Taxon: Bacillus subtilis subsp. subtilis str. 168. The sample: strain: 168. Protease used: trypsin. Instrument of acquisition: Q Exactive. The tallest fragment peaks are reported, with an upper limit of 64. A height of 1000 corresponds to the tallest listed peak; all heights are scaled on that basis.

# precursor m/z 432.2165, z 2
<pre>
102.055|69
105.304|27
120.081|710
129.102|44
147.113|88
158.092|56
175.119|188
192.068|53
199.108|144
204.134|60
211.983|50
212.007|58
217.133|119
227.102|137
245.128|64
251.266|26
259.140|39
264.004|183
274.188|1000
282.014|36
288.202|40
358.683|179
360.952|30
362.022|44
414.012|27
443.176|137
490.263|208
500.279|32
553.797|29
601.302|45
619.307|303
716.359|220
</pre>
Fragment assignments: 175.119 y(1), 274.188 y(2), 490.263 y(4), 619.307 y(5), 716.359 y(6), 358.683 y(6)²⁺, 245.128 b(2), 158.092 y(1)-NH3, 601.302 y(5)-H2O, 217.133 a(2), 199.108 internal-PE-CO, 227.102 internal-PE, 443.176 internal-PETD, 102.055 imm. E, 120.081 imm. F
Sequences that fit:
1. FPETDVR	near certain
Chemical formula: C38H58N10O13; Theoretical neutral mass: 862.4185 Da; Matched intensity: 81%; Backbone bonds with an ion: 5 of 6; Species: Bacillus subtilis